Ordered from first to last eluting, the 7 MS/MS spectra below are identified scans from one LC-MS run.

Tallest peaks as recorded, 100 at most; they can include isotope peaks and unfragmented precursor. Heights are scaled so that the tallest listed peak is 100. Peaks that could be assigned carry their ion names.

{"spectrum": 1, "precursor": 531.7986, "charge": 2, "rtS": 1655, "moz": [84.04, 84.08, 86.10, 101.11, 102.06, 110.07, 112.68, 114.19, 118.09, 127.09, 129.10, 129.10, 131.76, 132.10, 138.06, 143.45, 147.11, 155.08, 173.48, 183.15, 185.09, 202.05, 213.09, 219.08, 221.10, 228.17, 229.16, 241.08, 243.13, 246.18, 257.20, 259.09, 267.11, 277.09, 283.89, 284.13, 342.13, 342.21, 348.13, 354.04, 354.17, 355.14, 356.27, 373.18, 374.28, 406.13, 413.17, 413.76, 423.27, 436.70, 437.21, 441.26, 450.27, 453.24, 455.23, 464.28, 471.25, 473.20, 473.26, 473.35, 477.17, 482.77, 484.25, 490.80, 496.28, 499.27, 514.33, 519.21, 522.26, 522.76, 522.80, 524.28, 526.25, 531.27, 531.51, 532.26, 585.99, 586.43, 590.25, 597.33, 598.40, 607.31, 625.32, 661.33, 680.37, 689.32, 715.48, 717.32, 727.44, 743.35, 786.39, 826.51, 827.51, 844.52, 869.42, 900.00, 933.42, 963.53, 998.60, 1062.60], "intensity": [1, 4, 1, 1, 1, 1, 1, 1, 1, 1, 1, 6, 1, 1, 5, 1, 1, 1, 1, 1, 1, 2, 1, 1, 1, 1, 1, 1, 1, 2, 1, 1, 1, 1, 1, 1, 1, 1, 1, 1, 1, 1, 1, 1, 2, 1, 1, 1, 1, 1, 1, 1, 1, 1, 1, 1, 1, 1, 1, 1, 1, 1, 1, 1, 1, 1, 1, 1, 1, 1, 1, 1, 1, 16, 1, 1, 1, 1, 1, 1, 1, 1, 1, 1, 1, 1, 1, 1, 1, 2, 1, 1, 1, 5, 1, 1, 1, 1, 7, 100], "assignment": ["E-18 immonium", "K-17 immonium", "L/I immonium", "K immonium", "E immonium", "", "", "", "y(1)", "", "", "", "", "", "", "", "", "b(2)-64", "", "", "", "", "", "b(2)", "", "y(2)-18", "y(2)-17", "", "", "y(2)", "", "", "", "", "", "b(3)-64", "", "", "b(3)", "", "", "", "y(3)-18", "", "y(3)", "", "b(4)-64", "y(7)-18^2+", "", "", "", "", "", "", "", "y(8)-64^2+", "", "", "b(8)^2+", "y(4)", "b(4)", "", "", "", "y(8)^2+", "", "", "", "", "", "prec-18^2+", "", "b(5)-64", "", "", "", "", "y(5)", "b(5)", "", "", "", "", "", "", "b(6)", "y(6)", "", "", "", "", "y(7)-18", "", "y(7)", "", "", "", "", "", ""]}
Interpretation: AM(+15.99)EELVKKV [90%]
Explained intensity: 14%

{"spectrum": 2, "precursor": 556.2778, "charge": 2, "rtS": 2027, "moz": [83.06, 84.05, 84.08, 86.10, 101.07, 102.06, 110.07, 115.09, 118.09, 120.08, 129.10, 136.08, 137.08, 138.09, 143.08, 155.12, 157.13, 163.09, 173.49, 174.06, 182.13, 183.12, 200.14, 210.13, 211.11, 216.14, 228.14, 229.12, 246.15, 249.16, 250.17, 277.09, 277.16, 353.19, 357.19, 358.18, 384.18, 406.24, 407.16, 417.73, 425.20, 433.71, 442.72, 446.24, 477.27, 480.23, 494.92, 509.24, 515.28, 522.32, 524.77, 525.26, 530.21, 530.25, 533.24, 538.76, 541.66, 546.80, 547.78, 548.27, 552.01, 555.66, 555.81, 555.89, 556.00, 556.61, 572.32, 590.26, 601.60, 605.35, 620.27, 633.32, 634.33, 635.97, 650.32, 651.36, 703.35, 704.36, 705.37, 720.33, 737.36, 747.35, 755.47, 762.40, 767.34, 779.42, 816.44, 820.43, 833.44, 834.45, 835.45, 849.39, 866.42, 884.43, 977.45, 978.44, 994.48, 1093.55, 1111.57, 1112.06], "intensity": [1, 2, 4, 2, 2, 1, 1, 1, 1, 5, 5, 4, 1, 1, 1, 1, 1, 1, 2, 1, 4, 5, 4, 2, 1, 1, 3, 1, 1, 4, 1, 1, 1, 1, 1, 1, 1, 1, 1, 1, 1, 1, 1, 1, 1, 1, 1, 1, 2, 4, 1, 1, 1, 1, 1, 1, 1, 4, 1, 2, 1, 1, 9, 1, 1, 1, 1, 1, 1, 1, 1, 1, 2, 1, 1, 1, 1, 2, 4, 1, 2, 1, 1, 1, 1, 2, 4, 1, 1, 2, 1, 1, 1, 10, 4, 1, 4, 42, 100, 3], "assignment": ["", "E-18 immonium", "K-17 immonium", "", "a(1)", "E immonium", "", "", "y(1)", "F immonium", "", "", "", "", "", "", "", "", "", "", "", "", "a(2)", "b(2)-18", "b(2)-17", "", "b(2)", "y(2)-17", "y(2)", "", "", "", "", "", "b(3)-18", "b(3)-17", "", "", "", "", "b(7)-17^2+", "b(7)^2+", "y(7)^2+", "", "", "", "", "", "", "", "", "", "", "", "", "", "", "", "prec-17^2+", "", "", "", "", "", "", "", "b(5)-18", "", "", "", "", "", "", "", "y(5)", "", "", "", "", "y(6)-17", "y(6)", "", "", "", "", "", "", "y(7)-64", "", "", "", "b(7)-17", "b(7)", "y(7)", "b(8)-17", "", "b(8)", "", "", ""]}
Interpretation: QVFSKM(+15.99)EQV [99%]
Explained intensity: 19%

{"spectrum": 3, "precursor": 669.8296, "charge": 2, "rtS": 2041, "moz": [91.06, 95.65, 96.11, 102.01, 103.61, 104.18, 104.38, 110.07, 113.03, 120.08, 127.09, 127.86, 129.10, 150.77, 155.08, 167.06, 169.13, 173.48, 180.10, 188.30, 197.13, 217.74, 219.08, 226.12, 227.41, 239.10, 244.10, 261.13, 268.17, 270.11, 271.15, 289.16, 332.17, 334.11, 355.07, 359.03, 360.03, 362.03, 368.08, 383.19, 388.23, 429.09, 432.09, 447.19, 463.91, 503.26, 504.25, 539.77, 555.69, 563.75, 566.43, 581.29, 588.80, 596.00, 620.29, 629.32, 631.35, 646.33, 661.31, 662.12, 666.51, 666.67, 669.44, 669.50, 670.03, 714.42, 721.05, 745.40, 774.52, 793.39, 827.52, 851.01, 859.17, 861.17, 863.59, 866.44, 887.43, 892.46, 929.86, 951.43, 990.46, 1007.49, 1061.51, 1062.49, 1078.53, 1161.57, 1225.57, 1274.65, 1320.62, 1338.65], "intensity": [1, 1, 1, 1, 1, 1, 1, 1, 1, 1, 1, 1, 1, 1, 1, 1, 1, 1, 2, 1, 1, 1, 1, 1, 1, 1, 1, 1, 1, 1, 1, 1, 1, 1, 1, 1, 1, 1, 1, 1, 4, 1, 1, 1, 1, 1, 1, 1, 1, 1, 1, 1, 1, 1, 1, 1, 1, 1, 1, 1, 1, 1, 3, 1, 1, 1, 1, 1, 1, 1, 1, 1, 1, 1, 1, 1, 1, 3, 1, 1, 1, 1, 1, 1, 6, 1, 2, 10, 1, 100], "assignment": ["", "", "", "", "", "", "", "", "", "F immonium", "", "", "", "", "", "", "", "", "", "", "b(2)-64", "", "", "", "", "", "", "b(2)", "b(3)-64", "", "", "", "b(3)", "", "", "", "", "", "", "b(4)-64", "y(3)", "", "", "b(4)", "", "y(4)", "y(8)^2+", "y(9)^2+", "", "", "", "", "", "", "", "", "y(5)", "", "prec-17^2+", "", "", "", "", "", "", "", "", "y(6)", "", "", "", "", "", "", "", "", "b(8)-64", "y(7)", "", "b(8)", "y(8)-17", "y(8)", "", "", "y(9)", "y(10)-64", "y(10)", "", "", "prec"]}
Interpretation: LM(+15.99)ADFNKDNRV [90%]
Explained intensity: 77%

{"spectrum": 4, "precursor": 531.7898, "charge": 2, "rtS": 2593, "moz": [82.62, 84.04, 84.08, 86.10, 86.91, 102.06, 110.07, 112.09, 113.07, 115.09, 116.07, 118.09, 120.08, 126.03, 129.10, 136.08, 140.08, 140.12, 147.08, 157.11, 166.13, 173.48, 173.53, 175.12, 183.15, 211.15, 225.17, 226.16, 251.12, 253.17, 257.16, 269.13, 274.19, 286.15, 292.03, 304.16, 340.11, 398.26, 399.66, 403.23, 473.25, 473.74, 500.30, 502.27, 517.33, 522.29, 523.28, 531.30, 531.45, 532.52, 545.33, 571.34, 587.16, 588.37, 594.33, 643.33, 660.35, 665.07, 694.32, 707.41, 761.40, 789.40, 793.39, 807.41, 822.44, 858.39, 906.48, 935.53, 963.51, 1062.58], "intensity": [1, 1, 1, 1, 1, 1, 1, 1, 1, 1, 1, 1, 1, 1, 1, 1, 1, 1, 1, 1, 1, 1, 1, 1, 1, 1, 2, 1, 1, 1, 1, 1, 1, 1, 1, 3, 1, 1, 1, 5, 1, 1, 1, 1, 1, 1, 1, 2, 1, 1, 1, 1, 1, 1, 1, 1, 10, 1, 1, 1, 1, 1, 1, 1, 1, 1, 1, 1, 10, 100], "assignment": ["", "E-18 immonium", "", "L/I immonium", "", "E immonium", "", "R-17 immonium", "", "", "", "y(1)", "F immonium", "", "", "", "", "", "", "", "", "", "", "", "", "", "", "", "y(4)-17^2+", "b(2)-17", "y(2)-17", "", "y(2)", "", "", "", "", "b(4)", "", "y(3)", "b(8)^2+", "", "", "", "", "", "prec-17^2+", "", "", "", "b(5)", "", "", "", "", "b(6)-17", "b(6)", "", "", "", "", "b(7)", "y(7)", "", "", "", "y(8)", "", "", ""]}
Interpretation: RIAGFDERV [90%]
Explained intensity: 17%

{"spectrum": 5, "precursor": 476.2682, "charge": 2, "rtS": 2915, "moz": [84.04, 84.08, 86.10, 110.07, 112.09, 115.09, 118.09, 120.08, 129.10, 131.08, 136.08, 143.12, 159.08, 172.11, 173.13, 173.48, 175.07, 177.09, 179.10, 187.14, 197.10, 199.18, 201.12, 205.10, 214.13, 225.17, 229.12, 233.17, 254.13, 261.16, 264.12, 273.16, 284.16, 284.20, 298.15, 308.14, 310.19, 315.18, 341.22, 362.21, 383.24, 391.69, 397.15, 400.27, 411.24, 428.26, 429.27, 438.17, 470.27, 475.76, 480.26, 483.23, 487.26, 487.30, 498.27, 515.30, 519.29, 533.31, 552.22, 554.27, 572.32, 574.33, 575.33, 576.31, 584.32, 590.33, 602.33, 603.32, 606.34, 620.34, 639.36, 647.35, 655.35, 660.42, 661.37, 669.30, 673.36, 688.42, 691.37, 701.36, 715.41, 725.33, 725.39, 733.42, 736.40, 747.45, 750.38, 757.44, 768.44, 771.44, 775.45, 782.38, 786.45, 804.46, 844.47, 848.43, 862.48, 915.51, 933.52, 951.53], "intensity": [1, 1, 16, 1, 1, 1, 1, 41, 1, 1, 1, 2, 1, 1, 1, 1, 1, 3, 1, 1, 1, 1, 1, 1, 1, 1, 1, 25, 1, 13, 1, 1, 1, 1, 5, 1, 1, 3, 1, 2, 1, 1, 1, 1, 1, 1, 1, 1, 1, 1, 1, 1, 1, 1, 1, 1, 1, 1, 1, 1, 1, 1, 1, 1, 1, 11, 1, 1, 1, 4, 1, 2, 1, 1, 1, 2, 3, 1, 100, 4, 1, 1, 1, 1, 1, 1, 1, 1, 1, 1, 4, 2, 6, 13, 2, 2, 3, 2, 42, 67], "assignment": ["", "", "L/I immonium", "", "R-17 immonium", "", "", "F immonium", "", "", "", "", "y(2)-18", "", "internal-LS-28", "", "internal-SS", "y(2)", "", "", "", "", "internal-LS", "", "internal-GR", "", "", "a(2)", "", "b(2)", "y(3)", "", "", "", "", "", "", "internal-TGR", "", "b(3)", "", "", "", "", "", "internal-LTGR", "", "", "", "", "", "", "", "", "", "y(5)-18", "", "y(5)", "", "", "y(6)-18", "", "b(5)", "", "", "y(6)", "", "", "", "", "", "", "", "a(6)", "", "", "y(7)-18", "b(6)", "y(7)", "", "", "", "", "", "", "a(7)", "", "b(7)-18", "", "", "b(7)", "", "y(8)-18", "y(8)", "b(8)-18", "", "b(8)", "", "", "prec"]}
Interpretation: FLTGRLSSA [99%]
Explained intensity: 76%

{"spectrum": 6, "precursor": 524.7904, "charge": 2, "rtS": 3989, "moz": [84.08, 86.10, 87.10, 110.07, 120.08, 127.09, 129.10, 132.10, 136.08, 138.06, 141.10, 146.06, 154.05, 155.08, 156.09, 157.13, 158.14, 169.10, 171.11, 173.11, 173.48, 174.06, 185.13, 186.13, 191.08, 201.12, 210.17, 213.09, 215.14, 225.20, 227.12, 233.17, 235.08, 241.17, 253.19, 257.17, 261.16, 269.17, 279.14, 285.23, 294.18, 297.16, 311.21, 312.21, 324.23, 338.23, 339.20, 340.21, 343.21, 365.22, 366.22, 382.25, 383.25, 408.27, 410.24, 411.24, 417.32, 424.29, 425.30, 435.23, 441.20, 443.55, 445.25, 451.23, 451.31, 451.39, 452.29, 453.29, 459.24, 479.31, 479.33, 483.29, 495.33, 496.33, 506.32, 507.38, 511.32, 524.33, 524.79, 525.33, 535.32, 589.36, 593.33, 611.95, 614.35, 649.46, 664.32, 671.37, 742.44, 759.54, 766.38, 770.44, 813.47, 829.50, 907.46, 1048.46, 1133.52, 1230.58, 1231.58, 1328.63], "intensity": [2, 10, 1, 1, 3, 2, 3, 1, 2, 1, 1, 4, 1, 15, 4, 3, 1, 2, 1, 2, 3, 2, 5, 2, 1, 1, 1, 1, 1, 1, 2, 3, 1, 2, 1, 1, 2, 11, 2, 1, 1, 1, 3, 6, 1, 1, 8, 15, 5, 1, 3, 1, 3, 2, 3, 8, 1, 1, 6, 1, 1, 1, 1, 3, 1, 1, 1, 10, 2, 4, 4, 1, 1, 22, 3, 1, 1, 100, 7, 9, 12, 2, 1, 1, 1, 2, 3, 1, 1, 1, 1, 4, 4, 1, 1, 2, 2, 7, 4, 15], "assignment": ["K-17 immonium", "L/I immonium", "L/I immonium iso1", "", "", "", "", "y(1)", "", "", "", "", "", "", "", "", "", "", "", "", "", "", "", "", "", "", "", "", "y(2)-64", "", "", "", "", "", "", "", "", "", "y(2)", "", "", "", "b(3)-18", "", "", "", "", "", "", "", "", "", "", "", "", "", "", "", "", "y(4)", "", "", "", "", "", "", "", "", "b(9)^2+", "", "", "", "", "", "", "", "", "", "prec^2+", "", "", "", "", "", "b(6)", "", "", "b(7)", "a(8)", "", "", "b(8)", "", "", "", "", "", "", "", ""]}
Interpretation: KLSDGIGVM(+15.99)L [90%]
Explained intensity: 9%

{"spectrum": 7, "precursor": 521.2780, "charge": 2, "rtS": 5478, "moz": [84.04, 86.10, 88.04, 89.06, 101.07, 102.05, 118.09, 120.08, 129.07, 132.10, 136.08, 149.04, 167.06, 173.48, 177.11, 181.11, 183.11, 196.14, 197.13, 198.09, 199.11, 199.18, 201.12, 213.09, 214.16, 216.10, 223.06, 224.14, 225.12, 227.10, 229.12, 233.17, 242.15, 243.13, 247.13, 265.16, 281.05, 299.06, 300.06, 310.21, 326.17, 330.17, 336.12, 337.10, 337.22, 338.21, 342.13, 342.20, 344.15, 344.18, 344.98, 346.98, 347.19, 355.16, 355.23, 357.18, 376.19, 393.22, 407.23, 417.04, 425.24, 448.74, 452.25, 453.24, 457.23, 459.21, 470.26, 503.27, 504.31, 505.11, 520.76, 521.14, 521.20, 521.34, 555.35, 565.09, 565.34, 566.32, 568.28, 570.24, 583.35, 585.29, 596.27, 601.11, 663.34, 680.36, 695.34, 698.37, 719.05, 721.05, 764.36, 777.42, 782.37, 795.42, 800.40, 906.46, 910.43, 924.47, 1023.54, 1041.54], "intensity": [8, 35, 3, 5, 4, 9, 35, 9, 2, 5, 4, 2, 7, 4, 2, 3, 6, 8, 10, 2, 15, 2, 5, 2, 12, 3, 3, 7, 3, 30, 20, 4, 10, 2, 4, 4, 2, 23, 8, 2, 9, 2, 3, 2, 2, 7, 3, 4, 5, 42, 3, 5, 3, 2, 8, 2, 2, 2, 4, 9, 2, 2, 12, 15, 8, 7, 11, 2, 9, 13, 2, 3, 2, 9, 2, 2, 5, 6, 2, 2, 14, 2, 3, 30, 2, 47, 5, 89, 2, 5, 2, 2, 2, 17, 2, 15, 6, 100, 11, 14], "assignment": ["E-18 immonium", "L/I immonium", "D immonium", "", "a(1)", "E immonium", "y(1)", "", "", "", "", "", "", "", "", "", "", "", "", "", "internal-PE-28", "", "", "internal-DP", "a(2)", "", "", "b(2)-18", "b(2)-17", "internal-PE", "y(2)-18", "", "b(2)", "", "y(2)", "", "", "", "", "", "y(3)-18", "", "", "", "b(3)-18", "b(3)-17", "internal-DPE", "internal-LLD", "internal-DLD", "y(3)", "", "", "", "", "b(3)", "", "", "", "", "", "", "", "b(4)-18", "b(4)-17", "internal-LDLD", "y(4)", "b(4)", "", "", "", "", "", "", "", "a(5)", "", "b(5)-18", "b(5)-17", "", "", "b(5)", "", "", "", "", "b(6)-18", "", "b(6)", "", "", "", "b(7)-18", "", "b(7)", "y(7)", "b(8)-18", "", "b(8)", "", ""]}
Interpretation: QLLDLDPEV [99%]
Explained intensity: 68%

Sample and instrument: The biological source of the sample is Homo sapiens. Conditions of this sample: run type: fraction series; strain: SK-N-MC expressing HLA-A*02:01; material: cells; health: Ewing sarcoma; treatment: untreated; extract: HLA class I peptides (bb7.2 immunoprecipitation); fraction: 7. Note that the peptides were measured with no protease digestion. Data acquired on Orbitrap Fusion.